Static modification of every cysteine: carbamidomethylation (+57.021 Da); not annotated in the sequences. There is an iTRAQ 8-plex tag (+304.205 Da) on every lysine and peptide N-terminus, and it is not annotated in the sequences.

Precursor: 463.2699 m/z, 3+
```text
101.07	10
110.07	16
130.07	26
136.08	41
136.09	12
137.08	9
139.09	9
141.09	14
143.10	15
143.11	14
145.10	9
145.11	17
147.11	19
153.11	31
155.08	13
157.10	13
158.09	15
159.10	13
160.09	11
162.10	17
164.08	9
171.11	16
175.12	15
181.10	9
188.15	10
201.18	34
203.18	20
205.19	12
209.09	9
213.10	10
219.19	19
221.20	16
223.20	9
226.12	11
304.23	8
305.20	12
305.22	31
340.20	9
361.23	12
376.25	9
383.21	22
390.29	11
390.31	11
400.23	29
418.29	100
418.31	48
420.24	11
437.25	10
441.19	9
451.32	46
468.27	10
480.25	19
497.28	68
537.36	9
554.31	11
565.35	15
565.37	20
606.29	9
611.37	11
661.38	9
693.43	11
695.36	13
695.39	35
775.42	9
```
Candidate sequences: {"IFQPTPPGAR": 0.99}
Molecular formula: C57[13C]7H102N17[15N]O16
Monoisotopic mass: 1386.7926 Da
Intensity explained: 23%
Bonds covered: 5 of 9
Source protein: RNA helicase (DHX16, A0ABI8A0K1)
Species: Felis catus
Precursor neutral mass: 1386.788 Da
Fragment matches: 101.07 (immonium Q), 175.12 (y1), 305.22 (intact tag), 383.21 (y4-NH3), 390.31 (a1), 400.23 (y4), 480.25 (y5-NH3), 497.28 (y5), 565.37 (b2), 693.43 (b3), 695.39 (y7)

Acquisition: The sample under study is from Felis catus. Sample details: time: 7 days post-infection. Digest: trypsin. The data come from TripleTOF 5600.